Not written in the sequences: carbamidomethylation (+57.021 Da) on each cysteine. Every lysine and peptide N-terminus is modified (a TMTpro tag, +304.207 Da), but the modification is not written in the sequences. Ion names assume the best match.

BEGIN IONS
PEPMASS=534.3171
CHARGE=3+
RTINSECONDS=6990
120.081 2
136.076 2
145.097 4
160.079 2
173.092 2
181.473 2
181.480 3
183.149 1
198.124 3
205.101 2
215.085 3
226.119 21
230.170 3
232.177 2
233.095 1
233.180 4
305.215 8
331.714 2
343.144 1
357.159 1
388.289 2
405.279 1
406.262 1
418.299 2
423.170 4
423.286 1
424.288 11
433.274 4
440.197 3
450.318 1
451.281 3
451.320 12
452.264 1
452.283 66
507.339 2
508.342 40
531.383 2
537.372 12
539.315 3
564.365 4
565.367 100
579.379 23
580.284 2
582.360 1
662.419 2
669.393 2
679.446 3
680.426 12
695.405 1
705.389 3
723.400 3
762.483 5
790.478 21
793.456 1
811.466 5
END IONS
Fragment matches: 451.320: y(1), 508.342: y(2), 579.379: y(3), 680.426: y(4), 811.466: y(5), 452.283: b(1), 565.367: b(2), 662.419: b(3), 790.478: b(4), 331.714: y(4)-H2O++, 793.456: y(5)-H2O, 424.288: a(1), 537.372: a(2), 762.483: a(4), 145.097: internal TA-CO, 173.092: internal TA, 198.124: internal PQ-CO, 205.101: internal MT-CO, 215.085: internal MT-H2O, 226.119: internal PQ, 233.095: internal MT, 357.159: internal PQM, 120.081: imm F, 305.215: cleaved tag
Possible identities:
  FIPQMTAGK (99%)
Modifications: only the fixed ones | Elemental formula: C61[13C]14H123N13[15N]4O18S | Calculated monoisotopic mass: 1599.9304 Da | Mass error: -0.6 ppm | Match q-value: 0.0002

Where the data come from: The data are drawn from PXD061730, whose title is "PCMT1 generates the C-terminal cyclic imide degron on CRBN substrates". Species listed for the study: Homo sapiens and Mus musculus. Recorded for this sample: run type: fraction series; material: hippocampus; tmt channels: wild type and Crbn knockout mice (4 each); fraction: 10. Digestion of the proteins employed trypsin. Spectra from Orbitrap Eclipse, fragmentation method HCD.